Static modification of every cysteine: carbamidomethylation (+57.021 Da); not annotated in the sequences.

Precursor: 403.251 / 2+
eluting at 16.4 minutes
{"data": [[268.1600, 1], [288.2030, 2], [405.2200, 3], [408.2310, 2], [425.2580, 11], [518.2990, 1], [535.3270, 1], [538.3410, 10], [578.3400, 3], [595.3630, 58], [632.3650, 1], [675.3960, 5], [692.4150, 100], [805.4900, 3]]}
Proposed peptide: IPGLHLR
Match confidence: 0.99
Theoretical neutral mass: 804.4970 Da
Share of listed intensity explained: 95%
Bonds covered: 5 of 6
Protein match: Ammonium transporter (PDIGIT_LOCUS8300, A0A9W4UFG2)
Protein positions: 417-423
Species: Periconia digitata
Precursor neutral mass: 804.487 Da
Residues the ladder does not order: L6-R7
Ion assignments: 268.1600 (b3), 288.2030 (y2), 405.2200 (int. PGLH), 408.2310 (y3-NH3), 425.2580 (y3), 518.2990 (b5), 538.3410 (y4), 578.3400 (y5-NH3), 595.3630 (y5), 692.4150 (y6)

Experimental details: Species sampled: Periconia digitata. The sample: strain: Y3 (CNCM I-4278); material: mycelium. The proteins underwent trypsin digestion. Note that the instrument was timsTOF Pro.